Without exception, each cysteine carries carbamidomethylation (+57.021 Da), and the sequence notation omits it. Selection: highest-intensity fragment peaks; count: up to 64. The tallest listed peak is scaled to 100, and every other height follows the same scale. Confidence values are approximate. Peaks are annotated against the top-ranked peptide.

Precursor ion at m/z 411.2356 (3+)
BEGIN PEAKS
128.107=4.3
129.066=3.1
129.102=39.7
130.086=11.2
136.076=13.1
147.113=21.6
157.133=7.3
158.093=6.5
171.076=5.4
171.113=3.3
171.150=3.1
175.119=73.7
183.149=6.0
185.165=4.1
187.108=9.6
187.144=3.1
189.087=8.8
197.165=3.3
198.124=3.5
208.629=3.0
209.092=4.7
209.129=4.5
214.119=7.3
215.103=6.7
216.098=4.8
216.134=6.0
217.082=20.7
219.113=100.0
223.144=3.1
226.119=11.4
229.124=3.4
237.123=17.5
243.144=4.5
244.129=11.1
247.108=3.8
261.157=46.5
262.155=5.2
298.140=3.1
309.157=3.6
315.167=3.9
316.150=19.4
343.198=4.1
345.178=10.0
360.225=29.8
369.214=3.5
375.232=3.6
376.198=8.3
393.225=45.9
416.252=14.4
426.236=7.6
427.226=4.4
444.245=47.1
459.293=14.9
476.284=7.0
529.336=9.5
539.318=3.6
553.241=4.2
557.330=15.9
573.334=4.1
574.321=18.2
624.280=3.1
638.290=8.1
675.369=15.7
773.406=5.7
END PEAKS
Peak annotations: y1-18 at 129.102, y1-17 at 130.086, y1 at 147.113, b2-18 at 198.124, b2 at 216.134, y2-18 at 243.144, y2-17 at 244.129, y2 at 261.157, int(SEV-18) at 298.140, int(SEV) at 316.150, y3-17 at 343.198, b3 at 345.178, y3 at 360.225, a4 at 416.252, b4-18 at 426.236, b4 at 444.245, y4 at 459.293, a5 at 529.336, b5-18 at 539.318, b5 at 557.330, y5 at 574.321, y6 at 675.369, b7 at 773.406
Match: KSEVITN[+0.9840]VVNK, 99%
Chemical formula: C53H94N14O19 | Precursor error: +2.4 ppm | Matched intensity: 45% | Bonds covered: 9 of 10

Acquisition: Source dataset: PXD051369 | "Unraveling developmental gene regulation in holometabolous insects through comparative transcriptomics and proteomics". Species sampled: Bombyx mori. Sample conditions: material: whole animal; time: egg, freshly laid (white); stage: egg. Peptides were produced with trypsin as the protease. Acquired on Orbitrap Exploris 480 with HCD.